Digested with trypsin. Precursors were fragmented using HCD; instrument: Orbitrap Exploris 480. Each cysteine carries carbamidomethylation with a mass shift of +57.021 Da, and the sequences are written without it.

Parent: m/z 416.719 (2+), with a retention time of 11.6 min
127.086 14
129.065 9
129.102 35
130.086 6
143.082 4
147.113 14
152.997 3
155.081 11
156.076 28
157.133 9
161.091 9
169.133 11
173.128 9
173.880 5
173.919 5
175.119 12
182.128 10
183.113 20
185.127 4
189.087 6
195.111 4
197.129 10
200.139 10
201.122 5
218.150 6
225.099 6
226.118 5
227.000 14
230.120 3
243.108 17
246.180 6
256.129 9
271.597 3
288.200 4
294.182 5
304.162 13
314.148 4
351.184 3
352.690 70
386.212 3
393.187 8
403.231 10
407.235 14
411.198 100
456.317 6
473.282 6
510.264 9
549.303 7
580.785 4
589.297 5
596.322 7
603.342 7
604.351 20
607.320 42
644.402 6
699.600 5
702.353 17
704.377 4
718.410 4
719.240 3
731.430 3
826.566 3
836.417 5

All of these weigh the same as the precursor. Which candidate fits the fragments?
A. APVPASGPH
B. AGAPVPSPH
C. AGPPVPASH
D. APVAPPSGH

The answer is C.

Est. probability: 99%
Annotation: GP-CO internal (127.086), b2 (129.065), GP internal (155.081), y1 (156.076), PV-CO internal (169.133), PP internal (195.111), PV internal (197.129), y2-H2O (225.099), b3 (226.118), y2 (243.108), PAS internal (256.129), PPV internal (294.182), y6^2 (304.162), y3 (314.148), y7^2 (352.690), y4-H2O (393.187), y4 (411.198), y5 (510.264), PPVPAS internal (549.303), y6 (607.320), y7 (704.377)